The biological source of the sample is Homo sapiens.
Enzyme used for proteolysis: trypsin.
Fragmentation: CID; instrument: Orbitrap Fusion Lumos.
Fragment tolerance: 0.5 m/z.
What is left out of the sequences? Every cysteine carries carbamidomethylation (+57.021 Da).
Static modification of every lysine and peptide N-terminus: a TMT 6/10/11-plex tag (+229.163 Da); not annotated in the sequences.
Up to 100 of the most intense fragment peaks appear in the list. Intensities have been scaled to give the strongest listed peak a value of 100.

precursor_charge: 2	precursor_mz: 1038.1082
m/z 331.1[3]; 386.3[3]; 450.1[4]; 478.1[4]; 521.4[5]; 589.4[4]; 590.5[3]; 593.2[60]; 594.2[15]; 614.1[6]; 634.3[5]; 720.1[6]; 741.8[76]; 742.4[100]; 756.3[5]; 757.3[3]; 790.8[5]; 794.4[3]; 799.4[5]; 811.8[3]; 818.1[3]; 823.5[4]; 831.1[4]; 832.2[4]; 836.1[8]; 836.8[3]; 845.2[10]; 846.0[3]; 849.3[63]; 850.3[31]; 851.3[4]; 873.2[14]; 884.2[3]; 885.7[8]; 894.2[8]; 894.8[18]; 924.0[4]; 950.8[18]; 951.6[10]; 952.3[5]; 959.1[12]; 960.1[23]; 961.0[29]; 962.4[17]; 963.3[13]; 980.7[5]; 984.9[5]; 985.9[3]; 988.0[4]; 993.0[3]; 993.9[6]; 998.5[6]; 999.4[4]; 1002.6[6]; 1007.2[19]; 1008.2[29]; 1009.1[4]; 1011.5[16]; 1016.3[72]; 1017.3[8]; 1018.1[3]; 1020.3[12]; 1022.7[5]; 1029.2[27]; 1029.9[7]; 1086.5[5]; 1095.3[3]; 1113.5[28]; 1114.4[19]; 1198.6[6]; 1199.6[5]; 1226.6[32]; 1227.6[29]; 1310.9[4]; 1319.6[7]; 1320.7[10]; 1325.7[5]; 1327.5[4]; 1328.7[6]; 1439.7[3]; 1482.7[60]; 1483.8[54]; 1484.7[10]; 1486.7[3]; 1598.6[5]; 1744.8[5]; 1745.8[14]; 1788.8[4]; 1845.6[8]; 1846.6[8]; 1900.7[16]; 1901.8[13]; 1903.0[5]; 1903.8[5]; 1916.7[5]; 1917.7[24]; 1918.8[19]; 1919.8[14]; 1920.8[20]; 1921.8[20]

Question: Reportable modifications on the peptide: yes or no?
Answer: None.

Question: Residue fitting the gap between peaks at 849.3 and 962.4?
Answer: For a gap of 113.1, the match is leucine or isoleucine (L/I), with residue mass 113.1.

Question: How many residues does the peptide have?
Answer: The peptide has 13 residues.

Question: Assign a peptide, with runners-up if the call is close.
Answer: TFDYKIPYTTVLR
Confidence in the match: firm

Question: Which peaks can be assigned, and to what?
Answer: 849.3 = y7, 962.4 = y8, 1319.6 = y9, 1482.7 = y10, 742.4 = y10²⁺, 799.4 = y11²⁺, 1744.8 = y12, 873.2 = y12²⁺, 331.1 = b1, 478.1 = b2, 593.2 = b3, 756.3 = b4, 1113.5 = b5, 1226.6 = b6, 1486.7 = b8, 950.8 = b12²⁺, 450.1 = a2, 1198.6 = a6, 1029.2 = prec-H2O²⁺, 594.2 = b3 M+1, 757.3 = b4 M+1, 850.3 = y7 M+1, 963.3 = y8 M+1, 1114.4 = b5 M+1, 1227.6 = b6 M+1, 1483.8 = y10 M+1

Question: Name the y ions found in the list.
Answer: y7, y8, y9, y10, y11 and y12.

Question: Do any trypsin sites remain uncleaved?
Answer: The sequence shows 1: after K5.